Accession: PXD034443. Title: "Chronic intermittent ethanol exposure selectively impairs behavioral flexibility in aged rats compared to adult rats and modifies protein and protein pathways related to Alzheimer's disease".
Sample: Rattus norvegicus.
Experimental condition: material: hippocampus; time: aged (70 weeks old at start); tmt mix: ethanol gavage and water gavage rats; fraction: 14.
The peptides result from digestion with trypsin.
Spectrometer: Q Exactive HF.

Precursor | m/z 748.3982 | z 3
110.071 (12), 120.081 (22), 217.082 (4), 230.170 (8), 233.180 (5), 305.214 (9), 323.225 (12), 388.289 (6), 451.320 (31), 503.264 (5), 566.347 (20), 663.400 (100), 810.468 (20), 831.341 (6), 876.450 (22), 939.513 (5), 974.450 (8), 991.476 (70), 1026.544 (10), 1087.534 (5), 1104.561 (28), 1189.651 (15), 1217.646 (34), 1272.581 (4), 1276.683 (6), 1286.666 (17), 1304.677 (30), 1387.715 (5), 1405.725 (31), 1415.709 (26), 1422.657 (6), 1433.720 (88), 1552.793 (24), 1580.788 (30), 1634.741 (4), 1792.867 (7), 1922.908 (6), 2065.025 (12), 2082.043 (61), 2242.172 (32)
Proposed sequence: (tmtpro)-DRANDDLLSEFPDK(tmtpro) 99%
PTMs: a TMTpro tag on the N-terminus and a TMTpro tag on K14
Monoisotopic mass: 2242.1727 Da
Mass error: +0.0 ppm
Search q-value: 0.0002
Precursor neutral mass: 2242.173 Da
Fragment ions:
- 451.320: y1
- 566.347: y2
- 663.400: y3
- 810.468: y4
- 939.513: y5
- 1026.544: y6
- 876.450: b5
- 991.476: b6
- 1104.561: b7
- 1217.646: b8
- 1304.677: b9
- 1433.720: b10
- 1580.788: b11
- 1792.867: b13
- 974.450: b6-NH3
- 1087.534: b7-NH3
- 1286.666: b9-H2O
- 1415.709: b10-H2O
- 1189.651: a8
- 1276.683: a9
- 1405.725: a10
- 1552.793: a11
- 217.082: int SE
- 120.081: imm(F)
- 305.214: cleaved tag